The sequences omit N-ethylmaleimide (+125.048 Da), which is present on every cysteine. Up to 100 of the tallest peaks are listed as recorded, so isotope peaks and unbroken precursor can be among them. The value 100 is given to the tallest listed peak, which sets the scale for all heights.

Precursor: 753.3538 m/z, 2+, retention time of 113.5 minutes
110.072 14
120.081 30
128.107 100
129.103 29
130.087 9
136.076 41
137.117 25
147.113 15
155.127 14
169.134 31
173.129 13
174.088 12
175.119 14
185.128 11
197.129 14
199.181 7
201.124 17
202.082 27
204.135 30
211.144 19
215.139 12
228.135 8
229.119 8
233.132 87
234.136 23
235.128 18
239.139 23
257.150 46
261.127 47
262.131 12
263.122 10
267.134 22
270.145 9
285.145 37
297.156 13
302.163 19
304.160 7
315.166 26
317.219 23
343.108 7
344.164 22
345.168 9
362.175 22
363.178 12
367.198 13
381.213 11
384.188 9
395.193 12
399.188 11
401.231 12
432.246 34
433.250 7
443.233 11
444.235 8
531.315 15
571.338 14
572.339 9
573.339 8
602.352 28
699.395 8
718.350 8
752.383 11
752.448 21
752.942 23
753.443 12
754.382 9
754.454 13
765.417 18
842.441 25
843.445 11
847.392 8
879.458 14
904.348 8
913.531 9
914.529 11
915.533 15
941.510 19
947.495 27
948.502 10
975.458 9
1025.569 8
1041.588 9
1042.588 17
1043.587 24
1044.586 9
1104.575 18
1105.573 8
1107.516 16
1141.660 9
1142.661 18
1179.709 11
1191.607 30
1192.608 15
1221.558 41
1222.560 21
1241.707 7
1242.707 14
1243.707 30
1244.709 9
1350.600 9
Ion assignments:
| m/z | ion |
|---|---|
| 128.11 | a1 |
| 129.10 | y1-H2O |
| 130.09 | y1-NH3 |
| 136.08 | immonium Y |
| 147.11 | y1 |
| 204.14 | y2 |
| 257.15 | a2 |
| 267.13 | b2-H2O |
| 285.15 | b2 |
| 317.22 | y3 |
| 399.19 | b3 |
| 432.25 | y4 |
| 433.25 | y4+i |
| 531.32 | y5 |
| 602.35 | y6 |
| 765.42 | y7 |
| 879.46 | y8 |
| 904.35 | b6 |
| 1107.52 | y9 |
| 1221.56 | y10 |
| 1222.56 | y10+i |
| 1350.60 | y11 |
Putative peptide: [+42.0106]-LENCNYAVDLGK (confidence 0.75); or something unlisted (confidence 0.25)

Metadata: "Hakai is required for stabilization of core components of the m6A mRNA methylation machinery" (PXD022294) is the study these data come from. Material from Drosophila melanogaster was analysed. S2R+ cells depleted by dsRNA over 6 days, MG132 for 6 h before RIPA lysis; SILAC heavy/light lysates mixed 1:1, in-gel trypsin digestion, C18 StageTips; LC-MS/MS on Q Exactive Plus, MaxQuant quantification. Recorded for this sample: strain: S2R+; material: cells; silac mix: Hakai knockdown (heavy) vs lacZ control knockdown (light), forward. Proteolysis: trypsin. Spectra were acquired by HCD fragmentation; the instrument was Q Exactive Plus.